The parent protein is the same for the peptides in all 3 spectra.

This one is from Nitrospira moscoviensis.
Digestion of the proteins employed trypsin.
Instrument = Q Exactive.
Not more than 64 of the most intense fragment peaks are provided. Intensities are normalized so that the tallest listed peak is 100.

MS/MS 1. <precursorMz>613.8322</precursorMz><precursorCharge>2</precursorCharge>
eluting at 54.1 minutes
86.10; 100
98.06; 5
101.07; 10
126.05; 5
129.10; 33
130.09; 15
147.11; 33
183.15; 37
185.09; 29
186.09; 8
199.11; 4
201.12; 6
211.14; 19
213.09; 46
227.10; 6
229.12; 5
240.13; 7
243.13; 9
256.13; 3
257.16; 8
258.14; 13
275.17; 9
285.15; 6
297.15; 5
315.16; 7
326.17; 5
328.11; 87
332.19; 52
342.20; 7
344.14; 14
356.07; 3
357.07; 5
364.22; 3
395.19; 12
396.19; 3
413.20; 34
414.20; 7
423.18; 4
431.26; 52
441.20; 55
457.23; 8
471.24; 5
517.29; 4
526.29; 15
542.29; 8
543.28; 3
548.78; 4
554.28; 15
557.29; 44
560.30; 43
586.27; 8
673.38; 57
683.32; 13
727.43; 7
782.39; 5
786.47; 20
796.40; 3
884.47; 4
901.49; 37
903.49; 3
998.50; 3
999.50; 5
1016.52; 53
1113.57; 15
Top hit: LPDDIIEVGQK, probability 0.99
What each peak is: 86.10 [immonium L/I], 328.11 [PDD internal], 673.38 [y6], 441.20 [b4], 1016.52 [y9], 332.19 [y3], 431.26 [y4], 213.09 [PD internal], 557.29 [y10++], 560.30 [y5], 901.49 [y8], 183.15 [a2], 413.20 [a4], 129.10 [y1-H2O], 147.11 [y1], 185.09 [PD-CO internal], 786.47 [y7], 211.14 [b2], 1113.57 [y10], 526.29 [a5], 130.09 [y1-NH3], 554.28 [b5], 344.14 [DDI internal], 258.14 [y2-NH3], 683.32 [PDDIIE internal], 101.07 [immonium Q], 275.17 [y2], 243.13 [IE internal], 542.29 [y5-H2O], 257.16 [y2-H2O], 186.09 [GQ internal], 457.23 [DDII internal], 342.20 [DII internal], 414.20 [EVGQ internal], 315.16 [y3-NH3], 285.15 [VGQ internal], 201.12 [DI-CO internal], 471.24 [DIIE internal], 229.12 [DI internal], 326.17 [b3], 423.18 [b4-H2O], 884.47 [y8-NH3], 796.40 [b7]

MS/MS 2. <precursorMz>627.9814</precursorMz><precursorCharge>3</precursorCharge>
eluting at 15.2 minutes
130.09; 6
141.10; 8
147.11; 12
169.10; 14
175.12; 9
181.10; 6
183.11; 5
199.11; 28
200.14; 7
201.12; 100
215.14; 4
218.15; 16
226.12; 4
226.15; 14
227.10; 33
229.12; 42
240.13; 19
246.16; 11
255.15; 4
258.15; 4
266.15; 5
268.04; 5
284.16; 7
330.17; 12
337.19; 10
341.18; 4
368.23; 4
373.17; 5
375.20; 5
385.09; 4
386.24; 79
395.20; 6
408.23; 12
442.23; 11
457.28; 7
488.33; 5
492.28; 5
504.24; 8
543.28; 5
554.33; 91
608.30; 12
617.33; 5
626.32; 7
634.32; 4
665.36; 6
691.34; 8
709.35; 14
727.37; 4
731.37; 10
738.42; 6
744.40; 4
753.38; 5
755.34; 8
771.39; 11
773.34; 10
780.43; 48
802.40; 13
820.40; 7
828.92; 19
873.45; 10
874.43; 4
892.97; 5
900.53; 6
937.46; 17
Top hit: DLTPKDTPSM(ox)PEPAPAAK, probability 0.99
What each peak is: 201.12 [a2], 554.33 [y6], 386.24 [y4], 780.43 [y8], 229.12 [b2], 227.10 [PE internal], 199.11 [TP internal], 240.13 [APA internal], 937.46 [b9-H2O], 218.15 [y2], 169.10 [PA internal], 226.15 [PK internal], 147.11 [y1], 330.17 [b3], 408.23 [PAPAA internal], 442.23 [TPKD internal], 771.39 [b7], 337.19 [PAPA internal], 141.10 [PA-CO internal], 626.32 [PKDTPS internal], 200.14 [y2-H2O], 457.28 [y5], 665.36 [y7-H2O], 130.09 [y1-NH3], 181.10 [TP-H2O internal], 266.15 [PAP internal], 753.38 [b7-H2O], 215.14 [LT internal], 341.18 [PKD internal], 368.23 [y4-H2O]
Probably mixed in: VKQEREQLAANLEEAR/3 at m/z 628.67, with 175.12 [y1], 246.16 [y2], 375.20 [y3], 504.24 [y4], 617.33 [y5], 731.37 [y6], 802.40 [y7], 873.45 [y8]

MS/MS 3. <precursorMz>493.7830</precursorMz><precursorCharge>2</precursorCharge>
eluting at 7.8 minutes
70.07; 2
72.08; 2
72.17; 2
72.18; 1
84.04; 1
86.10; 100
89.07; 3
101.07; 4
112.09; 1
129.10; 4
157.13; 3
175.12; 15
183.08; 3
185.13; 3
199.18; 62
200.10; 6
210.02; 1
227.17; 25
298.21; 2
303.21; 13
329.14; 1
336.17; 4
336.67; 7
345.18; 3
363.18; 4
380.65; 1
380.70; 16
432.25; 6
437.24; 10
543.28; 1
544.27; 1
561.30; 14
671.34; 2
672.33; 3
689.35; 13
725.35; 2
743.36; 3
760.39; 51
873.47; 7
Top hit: LLAQEEKR, probability 0.99
What each peak is: 86.10 [immonium L/I], 199.18 [a2], 760.39 [y6], 227.17 [b2], 380.70 [y6++], 175.12 [y1], 561.30 [y4], 689.35 [y5], 303.21 [y2], 437.24 [y7++], 336.67 [y5-NH3++], 873.47 [y7], 432.25 [y3], 200.10 [AQ internal], 336.17 [y5-H2O++], 101.07 [immonium Q], 157.13 [LA-CO internal], 672.33 [y5-NH3], 743.36 [y6-NH3], 185.13 [LA internal], 345.18 [y5++], 298.21 [b3], 671.34 [y5-H2O], 329.14 [AQE internal], 543.28 [y4-H2O], 112.09 [immonium R-NH3], 544.27 [y4-NH3], 84.04 [immonium E-H2O]

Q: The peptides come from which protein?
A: LysM domain-containing protein (NITMOv2_2298, A0A0K2GCW8).

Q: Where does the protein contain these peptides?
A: LLAQEEKR (52-59), DLTPKDTPSMPEPAPAAK (151-168), LPDDIIEVGQK (202-212).

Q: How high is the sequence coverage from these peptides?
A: 37 of 218 residues; coverage 17%.